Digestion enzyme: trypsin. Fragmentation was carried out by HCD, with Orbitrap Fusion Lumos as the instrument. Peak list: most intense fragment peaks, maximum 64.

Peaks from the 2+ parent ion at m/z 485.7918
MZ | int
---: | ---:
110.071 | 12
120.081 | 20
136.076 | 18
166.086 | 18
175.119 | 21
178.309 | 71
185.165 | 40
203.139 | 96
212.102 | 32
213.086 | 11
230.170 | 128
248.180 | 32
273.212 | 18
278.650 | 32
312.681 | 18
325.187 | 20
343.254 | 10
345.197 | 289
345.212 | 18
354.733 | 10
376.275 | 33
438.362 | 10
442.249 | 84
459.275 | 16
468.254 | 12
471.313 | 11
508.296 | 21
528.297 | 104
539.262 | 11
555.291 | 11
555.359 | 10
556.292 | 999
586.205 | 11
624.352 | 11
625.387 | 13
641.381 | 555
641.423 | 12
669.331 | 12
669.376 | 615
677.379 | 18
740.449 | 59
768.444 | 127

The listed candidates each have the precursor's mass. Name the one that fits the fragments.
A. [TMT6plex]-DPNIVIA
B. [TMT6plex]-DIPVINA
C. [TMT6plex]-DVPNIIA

It is A, [TMT6plex]-DPNIVIA. Compare the matched b and y ions: 6 for A, 1 for B and 3 for C.

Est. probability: 90%
Annotation: y2 = 203.139; b1 = 345.197; b2 = 442.249; b3 = 556.292; b4 = 669.376; b5 = 768.444; b3-NH3 = 539.262; a3 = 528.297; a4 = 641.381; a5 = 740.449; PN internal = 212.102; PNI internal = 325.187; cleaved tag = 230.170